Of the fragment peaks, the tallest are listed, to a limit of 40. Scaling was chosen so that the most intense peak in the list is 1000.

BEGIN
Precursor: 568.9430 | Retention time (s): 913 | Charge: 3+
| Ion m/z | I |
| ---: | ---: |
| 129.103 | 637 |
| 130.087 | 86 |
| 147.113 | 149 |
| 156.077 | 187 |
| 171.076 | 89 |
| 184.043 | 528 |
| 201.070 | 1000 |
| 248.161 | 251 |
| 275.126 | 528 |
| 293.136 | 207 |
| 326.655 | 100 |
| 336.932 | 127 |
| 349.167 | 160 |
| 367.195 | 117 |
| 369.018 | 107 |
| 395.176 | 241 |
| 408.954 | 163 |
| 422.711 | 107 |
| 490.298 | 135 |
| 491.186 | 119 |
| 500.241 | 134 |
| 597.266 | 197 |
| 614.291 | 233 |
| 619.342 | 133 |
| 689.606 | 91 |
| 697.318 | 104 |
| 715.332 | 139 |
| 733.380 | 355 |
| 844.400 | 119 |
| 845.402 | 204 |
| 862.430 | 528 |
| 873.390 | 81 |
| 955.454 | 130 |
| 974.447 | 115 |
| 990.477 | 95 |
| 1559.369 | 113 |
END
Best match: KQENNTQENENKTK
Estimated probability: 0.99
Modifications: none | Molecular formula: C67H113N23O29 | Theoretical neutral mass: 1703.8075 Da | Intensity explained: 50% | Backbone bonds with an ion: 9 of 13 | Source protein: AT-rich interactive domain-containing protein 5B (Arid5b, Q8BM75) | Protein's organism: Mus musculus | Neutral mass: 1703.807 Da | Residues the ladder does not order: K1-N4, N11-K12
Matched peaks: y(1)+ 147.113 | y(2)+ 248.161 | y(4)+ 490.298 | y(5)+ 619.342 | y(6)+ 733.380 | y(6)++ 367.195 | y(7)+ 862.430 | y(8)+ 990.477 | b(4)+ 500.241 | b(5)+ 614.291 | b(6)+ 715.332 | y(1)-H2O+ 129.103 | y(1)-NH3+ 130.087 | y(7)-H2O+ 844.400 | y(7)-NH3+ 845.402 | y(7)-H2O++ 422.711 | b(5)-NH3+ 597.266 | b(6)-H2O+ 697.318 | b(6)-H2O++ 349.167

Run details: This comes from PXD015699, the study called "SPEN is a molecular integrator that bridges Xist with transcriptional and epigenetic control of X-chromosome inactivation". The sample was sourced from Mus musculus. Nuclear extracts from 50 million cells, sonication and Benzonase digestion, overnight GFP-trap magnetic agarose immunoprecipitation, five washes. The proteins were cleaved with trypsin. Precursors were fragmented using HCD; instrument: Q Exactive HF-X.